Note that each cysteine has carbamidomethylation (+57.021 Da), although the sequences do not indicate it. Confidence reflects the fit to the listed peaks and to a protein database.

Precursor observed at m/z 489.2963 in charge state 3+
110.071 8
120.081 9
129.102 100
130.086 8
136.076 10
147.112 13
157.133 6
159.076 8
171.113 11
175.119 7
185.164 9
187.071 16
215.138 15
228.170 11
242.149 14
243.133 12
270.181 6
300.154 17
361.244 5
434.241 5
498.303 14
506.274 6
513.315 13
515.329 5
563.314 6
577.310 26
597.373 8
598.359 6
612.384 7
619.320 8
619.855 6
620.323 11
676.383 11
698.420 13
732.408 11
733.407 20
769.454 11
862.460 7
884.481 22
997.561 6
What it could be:
1. VKLGALDATVHTIK [high]
Explained intensity: 52%
Cleavages seen: 10 of 13
From protein: Protein disulfide-isomerase A6 homolog (100113567, A0A7M7LJ81)
Observed mass: 1464.867 Da
Residues the ladder does not order: V1-K2, G4-A5, T12-I13
Peak annotations: 129.102 is y1-H2O, 884.481 is y8, 300.154 is int(ALD), 498.303 is y4, 242.149 is int(LGA), 147.112 is y1, 698.420 is y6, 228.170 is b2, 769.454 is y7, 597.373 is y5, 110.071 is imm H, 130.086 is y1-NH3, 997.561 is y9, 619.855 is y12(2+), 563.314 is y11(2+), 361.244 is y3

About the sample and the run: The sample under study is from Nasonia vitripennis. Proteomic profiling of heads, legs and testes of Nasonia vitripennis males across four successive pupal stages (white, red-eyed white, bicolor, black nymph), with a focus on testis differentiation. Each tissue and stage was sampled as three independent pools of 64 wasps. Protein digestion was performed with trypsin. What were the spectra measured on? Q Exactive HF.